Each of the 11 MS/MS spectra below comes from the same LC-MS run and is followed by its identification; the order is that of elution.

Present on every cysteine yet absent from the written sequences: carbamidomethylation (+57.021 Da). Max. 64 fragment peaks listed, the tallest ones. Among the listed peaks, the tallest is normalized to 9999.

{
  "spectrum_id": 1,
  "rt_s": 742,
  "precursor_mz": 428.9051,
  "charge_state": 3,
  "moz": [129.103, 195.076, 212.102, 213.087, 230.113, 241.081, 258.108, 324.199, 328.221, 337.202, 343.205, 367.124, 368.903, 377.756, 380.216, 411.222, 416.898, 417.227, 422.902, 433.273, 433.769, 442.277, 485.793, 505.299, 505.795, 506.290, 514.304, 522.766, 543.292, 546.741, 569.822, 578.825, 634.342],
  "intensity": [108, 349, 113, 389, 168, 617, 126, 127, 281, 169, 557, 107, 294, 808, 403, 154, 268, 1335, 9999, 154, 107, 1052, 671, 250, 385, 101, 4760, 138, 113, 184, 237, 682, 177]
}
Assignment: QEGSEVVKRPR (confidence 99%)
Modifications: none; Precursor error: -0.9 ppm; Share of listed intensity explained: 82%
Assigned peaks:
a2 230.113
b2-17 241.081
b2 258.108
y8(3+) 324.199
y5(2+) 328.221
y9(3+) 343.205
y6(2+) 377.756
prec-18(3+) 422.902
y7-18(2+) 433.273
y7(2+) 442.277
y8(2+) 485.793
y9-18(2+) 505.299
y9-17(2+) 505.795
y9(2+) 514.304
y10-18(2+) 569.822
y10(2+) 578.825

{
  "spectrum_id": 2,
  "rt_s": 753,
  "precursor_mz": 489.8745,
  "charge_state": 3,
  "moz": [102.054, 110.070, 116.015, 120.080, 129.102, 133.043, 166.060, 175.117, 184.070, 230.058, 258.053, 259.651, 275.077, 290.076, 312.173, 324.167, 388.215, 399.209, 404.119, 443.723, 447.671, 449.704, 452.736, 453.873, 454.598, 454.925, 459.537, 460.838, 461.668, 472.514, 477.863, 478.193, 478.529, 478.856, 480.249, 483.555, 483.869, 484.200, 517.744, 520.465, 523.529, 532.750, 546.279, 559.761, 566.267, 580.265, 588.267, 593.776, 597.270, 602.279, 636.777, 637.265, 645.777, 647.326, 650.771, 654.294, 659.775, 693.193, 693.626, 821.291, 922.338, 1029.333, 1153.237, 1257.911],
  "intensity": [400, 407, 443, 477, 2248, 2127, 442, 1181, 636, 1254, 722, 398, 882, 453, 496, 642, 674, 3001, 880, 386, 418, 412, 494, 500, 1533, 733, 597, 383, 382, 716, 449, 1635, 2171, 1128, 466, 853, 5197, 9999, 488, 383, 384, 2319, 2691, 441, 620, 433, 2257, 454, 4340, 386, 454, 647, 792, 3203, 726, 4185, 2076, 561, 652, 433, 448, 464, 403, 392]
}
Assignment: CNECEKTFSHR (confidence 99%)
Modifications: only the fixed ones; Precursor error: -1.0 ppm; Share of listed intensity explained: 65%
Assigned peaks:
immonium E 102.054
immonium H 110.070
immonium F 120.080
a1 133.043
y1 175.117
b2-17 258.053
b2 275.077
y2 312.173
y5(2+) 324.167
y6(2+) 388.215
y3 399.209
b3 404.119
y7-18(2+) 443.723
y7(2+) 452.736
b7(2+) 461.668
prec-18(3+) 483.869
prec-17(3+) 484.200
y8(2+) 532.750
y4 546.279
y9-18(2+) 588.267
y9(2+) 597.270
y10-17(2+) 645.777
y5 647.326
y10(2+) 654.294
b5 693.193
b6 821.291
b7 922.338

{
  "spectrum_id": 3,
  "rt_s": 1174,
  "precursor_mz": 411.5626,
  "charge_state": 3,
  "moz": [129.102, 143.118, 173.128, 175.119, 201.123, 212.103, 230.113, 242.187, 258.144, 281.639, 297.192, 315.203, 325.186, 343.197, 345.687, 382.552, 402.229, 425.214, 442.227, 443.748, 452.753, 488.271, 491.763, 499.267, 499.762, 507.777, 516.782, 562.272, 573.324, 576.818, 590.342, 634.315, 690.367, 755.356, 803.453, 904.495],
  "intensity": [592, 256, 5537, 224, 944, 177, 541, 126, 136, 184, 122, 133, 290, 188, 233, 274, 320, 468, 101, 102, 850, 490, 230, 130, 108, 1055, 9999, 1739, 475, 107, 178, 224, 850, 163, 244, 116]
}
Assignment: SLGATLKHSYR (confidence 99%)
Modifications: none; Precursor error: -1.1 ppm; Share of listed intensity explained: 91%
Assigned peaks:
a2 173.128
y1 175.119
b2 201.123
int(GAT-18) 212.103
int(GAT) 230.113
int(LK) 242.187
b3 258.144
y4(2+) 281.639
int(LGAT) 343.197
y5(2+) 345.687
y10(3+) 382.552
y6(2+) 402.229
y3 425.214
y7-18(2+) 443.748
y7(2+) 452.753
y8(2+) 488.271
y9-18(2+) 507.777
y9(2+) 516.782
y4 562.272
y10(2+) 573.324
y5 690.367
y6 803.453
y7 904.495

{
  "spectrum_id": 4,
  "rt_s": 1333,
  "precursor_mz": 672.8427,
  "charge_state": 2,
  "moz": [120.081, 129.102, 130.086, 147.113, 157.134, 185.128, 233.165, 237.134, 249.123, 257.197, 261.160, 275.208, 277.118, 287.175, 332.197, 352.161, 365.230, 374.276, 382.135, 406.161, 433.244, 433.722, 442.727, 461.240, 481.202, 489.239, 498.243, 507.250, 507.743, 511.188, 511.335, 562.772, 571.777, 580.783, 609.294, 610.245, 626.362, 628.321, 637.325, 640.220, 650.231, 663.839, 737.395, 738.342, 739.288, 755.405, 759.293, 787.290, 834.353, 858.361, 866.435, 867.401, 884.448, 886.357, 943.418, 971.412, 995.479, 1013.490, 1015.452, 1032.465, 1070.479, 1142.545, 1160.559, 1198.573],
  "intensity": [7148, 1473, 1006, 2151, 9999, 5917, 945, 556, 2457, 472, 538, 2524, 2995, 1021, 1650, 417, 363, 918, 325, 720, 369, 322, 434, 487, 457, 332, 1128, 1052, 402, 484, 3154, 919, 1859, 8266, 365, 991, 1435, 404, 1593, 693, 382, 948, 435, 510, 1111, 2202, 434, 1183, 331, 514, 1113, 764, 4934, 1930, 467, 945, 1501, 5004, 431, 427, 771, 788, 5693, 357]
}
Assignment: ALFEEEDHVKK (confidence 99%)
Modifications: none; Precursor error: -1.0 ppm; Share of listed intensity explained: 87%
Assigned peaks:
immonium F 120.081
y1-18 129.102
y1-17 130.086
y1 147.113
a2 157.134
b2 185.128
int(LF-28) 233.165
int(HV) 237.134
int(FE-28) 249.123
y2-18 257.197
int(LF) 261.160
y2 275.208
int(FE) 277.118
b3 332.197
int(DHV) 352.161
int(HVK) 365.230
y3 374.276
int(EDH) 382.135
int(FEE) 406.161
a4 433.244
y7-18(2+) 433.722
y7(2+) 442.727
b4 461.240
int(EDHV) 481.202
y8-18(2+) 498.243
y8(2+) 507.250
y4 511.335
y9-18(2+) 571.777
y9(2+) 580.783
y5 626.362
y10-18(2+) 628.321
y10(2+) 637.325
prec-18(2+) 663.839
y6-18 737.395
y6 755.405
b7 834.353
y7-18 866.435
y7 884.448
a8 943.418
b8 971.412
y8-18 995.479
y8 1013.490
b9 1070.479
y9-18 1142.545
y9 1160.559
b10 1198.573

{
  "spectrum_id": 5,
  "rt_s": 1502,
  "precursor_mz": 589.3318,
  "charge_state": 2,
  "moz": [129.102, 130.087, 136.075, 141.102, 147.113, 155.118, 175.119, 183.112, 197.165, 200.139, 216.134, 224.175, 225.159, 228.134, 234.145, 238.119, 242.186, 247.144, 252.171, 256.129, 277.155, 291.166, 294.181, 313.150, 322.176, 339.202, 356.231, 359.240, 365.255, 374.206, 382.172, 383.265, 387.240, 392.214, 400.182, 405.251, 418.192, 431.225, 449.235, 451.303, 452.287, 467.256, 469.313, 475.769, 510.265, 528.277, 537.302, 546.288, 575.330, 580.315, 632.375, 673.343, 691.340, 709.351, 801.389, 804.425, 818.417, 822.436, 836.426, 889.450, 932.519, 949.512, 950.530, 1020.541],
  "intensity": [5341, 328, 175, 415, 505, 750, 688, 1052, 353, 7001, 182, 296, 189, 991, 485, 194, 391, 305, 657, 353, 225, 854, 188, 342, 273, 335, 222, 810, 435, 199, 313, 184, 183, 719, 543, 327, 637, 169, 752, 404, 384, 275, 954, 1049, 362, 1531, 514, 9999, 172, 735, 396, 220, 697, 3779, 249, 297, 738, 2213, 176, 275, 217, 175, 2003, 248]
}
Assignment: NIKLYPGTGSK (confidence 99%)
Modifications: none; Precursor error: -1.0 ppm; Share of listed intensity explained: 79%
Assigned peaks:
y1-18 129.102
y1-17 130.087
immonium Y 136.075
y1 147.113
a2 200.139
y2-18 216.134
b2 228.134
y2 234.145
int(PGT-18) 238.119
int(IK) 242.186
int(PGT) 256.129
int(LY) 277.155
y3 291.166
int(PGTG) 313.150
b3-17 339.202
b3 356.231
y4-18 374.206
y4 392.214
int(PGTGS) 400.182
int(KLY) 405.251
y5-18 431.225
y5 449.235
b4-18 451.303
b4-17 452.287
y9-17(2+) 467.256
b4 469.313
y9(2+) 475.769
y6-18 528.277
y6 546.288
b5 632.375
y7-18 691.340
y7 709.351
y8-18 804.425
y8 822.436
y9-18 932.519
y9 950.530

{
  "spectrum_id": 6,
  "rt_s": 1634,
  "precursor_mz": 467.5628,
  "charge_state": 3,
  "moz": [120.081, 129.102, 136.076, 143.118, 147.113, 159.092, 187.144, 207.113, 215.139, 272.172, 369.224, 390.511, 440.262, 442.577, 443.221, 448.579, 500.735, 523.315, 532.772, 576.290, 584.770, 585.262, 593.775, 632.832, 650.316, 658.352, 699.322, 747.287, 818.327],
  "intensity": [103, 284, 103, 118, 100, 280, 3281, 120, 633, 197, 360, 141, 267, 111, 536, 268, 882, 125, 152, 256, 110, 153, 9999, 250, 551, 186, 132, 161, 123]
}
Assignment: TLWDRCEAPPR (confidence 99%)
Modifications: only the fixed ones; Precursor error: -0.1 ppm; Share of listed intensity explained: 86%
Assigned peaks:
immonium W 159.092
a2 187.144
b2 215.139
y2 272.172
y3 369.224
y4 440.262
y7(2+) 443.221
y8(2+) 500.735
y9-18(2+) 584.770
y9-17(2+) 585.262
y9(2+) 593.775
y10(2+) 650.316

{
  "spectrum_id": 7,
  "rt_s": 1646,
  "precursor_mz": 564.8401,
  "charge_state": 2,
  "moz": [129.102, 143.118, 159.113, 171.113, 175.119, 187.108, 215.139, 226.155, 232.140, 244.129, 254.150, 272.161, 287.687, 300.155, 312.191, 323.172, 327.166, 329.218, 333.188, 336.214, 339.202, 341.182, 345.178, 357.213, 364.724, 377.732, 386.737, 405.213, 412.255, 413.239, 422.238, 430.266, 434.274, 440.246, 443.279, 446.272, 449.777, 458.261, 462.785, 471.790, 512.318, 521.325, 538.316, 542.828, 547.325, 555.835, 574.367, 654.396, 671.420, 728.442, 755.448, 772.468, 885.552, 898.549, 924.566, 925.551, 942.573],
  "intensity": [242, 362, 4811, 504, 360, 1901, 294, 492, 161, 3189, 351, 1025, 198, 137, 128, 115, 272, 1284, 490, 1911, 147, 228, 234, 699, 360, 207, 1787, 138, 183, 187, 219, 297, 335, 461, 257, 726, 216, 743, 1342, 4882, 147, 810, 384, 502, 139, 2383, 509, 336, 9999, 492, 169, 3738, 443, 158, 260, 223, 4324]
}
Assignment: SVGLTPKLTGR (confidence 99%)
Modifications: none; Precursor error: -0.5 ppm; Share of listed intensity explained: 93%
Assigned peaks:
int(GL-28) 143.118
a2 159.113
int(GL) 171.113
y1 175.119
b2 187.108
int(LT) 215.139
int(PK) 226.155
y2 232.140
b3 244.129
int(GLT-18) 254.150
int(GLT) 272.161
y5(2+) 287.687
int(LTP) 312.191
a4 329.218
y3 333.188
y6(2+) 336.214
b4-18 339.202
b4 357.213
y7-18(2+) 377.732
y7(2+) 386.737
a5 430.266
y8-18(2+) 434.274
b5-18 440.246
y8(2+) 443.279
y4 446.272
b5 458.261
y9-18(2+) 462.785
y9(2+) 471.790
y10-18(2+) 512.318
y10(2+) 521.325
prec-18(2+) 555.835
y5 574.367
y6-17 654.396
y6 671.420
y7-17 755.448
y7 772.468
y8 885.552
y9-18 924.566
y9-17 925.551
y9 942.573

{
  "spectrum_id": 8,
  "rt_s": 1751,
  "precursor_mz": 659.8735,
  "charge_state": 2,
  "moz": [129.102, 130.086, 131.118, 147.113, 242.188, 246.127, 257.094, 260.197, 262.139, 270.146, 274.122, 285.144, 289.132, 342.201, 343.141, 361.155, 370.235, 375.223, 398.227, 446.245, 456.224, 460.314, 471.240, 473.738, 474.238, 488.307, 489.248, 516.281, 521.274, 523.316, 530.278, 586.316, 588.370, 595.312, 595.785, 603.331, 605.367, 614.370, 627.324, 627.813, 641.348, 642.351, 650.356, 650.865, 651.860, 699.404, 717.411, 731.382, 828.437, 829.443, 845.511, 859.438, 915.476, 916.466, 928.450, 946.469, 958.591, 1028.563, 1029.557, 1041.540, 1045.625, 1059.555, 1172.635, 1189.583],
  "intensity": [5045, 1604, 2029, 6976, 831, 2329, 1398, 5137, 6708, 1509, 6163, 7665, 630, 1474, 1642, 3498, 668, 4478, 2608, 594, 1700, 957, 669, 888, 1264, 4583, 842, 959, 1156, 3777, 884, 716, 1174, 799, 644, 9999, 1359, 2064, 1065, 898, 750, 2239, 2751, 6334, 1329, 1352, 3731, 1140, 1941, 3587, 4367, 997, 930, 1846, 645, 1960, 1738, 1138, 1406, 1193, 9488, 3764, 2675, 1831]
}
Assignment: LCSLKEQSILK (confidence 99%)
Modifications: only the fixed ones; Precursor error: -0.1 ppm; Share of listed intensity explained: 60%
Assigned peaks:
y1-18 129.102
y1-17 130.086
y1 147.113
y2-18 242.188
a2 246.127
y2 260.197
b2 274.122
b3-18 343.141
b3 361.155
a4 446.245
b4-18 456.224
y4 460.314
b8(2+) 473.738
b4 474.238
int(CSLK) 489.248
b9-18(2+) 521.274
y9(2+) 523.316
b9(2+) 530.278
y5 588.370
y10(2+) 603.331
prec-18(2+) 650.865
y6-18 699.404
y6 717.411
b6 731.382
y7 845.511
b7 859.438
b8-18 928.450
b8 946.469
y8 958.591
b9-18 1041.540
y9 1045.625
b9 1059.555
b10 1172.635

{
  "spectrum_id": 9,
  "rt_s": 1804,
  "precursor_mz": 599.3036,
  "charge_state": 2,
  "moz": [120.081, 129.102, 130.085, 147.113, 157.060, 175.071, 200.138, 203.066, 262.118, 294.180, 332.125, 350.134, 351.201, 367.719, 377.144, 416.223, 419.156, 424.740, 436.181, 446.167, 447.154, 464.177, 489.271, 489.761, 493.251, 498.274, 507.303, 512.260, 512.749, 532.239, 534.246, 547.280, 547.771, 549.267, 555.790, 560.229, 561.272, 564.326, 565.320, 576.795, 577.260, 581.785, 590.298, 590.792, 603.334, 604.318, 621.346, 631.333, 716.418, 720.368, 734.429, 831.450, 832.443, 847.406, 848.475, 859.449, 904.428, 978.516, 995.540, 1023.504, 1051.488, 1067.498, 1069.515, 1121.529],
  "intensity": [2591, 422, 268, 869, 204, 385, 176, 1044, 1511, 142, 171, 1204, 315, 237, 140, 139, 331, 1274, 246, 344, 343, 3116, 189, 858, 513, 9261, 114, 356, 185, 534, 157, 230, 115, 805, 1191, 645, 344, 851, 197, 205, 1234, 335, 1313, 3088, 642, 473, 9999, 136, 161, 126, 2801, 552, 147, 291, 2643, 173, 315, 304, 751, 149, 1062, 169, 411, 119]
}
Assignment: SDFNIGGRGFK (confidence 99%)
Modifications: none; Precursor error: -1.0 ppm; Share of listed intensity explained: 90%
Assigned peaks:
immonium F 120.081
y1-18 129.102
y1-17 130.085
y1 147.113
a2 175.071
b2 203.066
int(FN) 262.118
y2 294.180
b3-18 332.125
b3 350.134
y3 351.201
y7(2+) 367.719
int(DFN) 377.144
y8-17(2+) 416.223
y8(2+) 424.740
a4 436.181
b4-18 446.167
b4-17 447.154
b4 464.177
y9-17(2+) 489.761
y9(2+) 498.274
y4 507.303
y10-17(2+) 547.280
a5 549.267
y10(2+) 555.790
b5-17 560.229
y5 564.326
b5 577.260
prec-18(2+) 590.298
prec-17(2+) 590.792
y6-17 604.318
y6 621.346
y7 734.429
y8-17 831.450
b8 847.406
y8 848.475
b9 904.428
y9-17 978.516
y9 995.540
a10 1023.504
b10 1051.488

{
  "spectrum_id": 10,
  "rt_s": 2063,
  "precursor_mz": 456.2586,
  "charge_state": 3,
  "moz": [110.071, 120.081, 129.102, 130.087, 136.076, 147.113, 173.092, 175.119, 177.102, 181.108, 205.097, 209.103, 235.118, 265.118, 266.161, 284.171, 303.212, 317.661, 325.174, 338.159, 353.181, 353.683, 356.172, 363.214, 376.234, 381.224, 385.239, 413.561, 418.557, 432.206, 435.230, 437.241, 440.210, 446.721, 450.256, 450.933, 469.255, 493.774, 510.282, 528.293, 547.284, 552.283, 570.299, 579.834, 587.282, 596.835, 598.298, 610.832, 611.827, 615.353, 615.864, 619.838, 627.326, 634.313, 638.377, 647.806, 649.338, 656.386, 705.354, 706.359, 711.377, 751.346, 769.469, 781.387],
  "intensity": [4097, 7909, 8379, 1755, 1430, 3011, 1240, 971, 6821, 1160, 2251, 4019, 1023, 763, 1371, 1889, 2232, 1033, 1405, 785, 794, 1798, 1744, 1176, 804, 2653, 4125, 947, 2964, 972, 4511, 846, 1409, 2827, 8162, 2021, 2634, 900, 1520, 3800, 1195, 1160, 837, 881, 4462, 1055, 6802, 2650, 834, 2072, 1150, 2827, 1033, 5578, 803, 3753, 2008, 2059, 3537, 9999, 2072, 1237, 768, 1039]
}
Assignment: HAFLELKFPHK (confidence 99%)
Modifications: none; Precursor error: -1.3 ppm; Share of listed intensity explained: 50%
Assigned peaks:
immonium H 110.071
immonium F 120.081
y1-18 129.102
y1-17 130.087
y1 147.113
a2 181.108
b2 209.103
int(PH) 235.118
y2-18 266.161
y2 284.171
b3-18 338.159
b3 356.172
y3-18 363.214
y3 381.224
y6(2+) 385.239
prec-18(3+) 450.256
b4 469.255
b8(2+) 493.774
y4-18 510.282
y4 528.293
a5 570.299
y9(2+) 579.834
b5 598.298
b10(2+) 610.832
y10(2+) 615.353
y5 656.386
b6 711.377
y6 769.469

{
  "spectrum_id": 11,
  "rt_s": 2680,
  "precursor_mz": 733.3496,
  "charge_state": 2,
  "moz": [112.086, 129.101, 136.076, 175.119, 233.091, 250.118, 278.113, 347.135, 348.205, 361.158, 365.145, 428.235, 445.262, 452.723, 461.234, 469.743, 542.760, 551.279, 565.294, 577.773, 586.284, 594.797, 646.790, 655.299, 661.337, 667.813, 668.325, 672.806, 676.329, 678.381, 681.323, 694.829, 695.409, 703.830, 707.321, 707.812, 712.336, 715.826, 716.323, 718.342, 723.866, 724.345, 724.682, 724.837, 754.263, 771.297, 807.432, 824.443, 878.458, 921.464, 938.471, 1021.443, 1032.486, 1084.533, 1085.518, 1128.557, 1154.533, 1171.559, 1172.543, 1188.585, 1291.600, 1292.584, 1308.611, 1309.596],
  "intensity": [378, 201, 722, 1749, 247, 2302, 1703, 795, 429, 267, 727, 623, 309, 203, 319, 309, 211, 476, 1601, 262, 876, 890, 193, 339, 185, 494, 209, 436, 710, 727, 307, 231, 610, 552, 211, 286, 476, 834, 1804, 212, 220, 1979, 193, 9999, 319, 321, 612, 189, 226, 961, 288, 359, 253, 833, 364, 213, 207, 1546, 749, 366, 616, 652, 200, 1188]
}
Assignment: NYSYNEIHNRR (confidence 99%)
Modifications: none; Precursor error: -0.8 ppm; Share of listed intensity explained: 73%
Assigned peaks:
immonium R-17 112.086
immonium Y 136.076
y1 175.119
a2 250.118
b2 278.113
b3-18 347.135
y5(2+) 348.205
b3 365.145
y3-17 428.235
y3 445.262
y7-17(2+) 461.234
y7(2+) 469.743
y8-17(2+) 542.760
y8(2+) 551.279
y4-17 565.294
y9-17(2+) 586.284
y9(2+) 594.797
y10-17(2+) 667.813
y10(2+) 676.329
y5-17 678.381
y5 695.409
prec-18(2+) 724.345
prec-17(2+) 724.837
b6-17 754.263
b6 771.297
y6-17 807.432
y6 824.443
y7-17 921.464
b8 1021.443
y8-17 1084.533
y9-17 1171.559
y9 1188.585

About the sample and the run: Sample details: run type: standard. The experiment used HCD for fragmentation. No biological sample was used; the peptides were synthesised.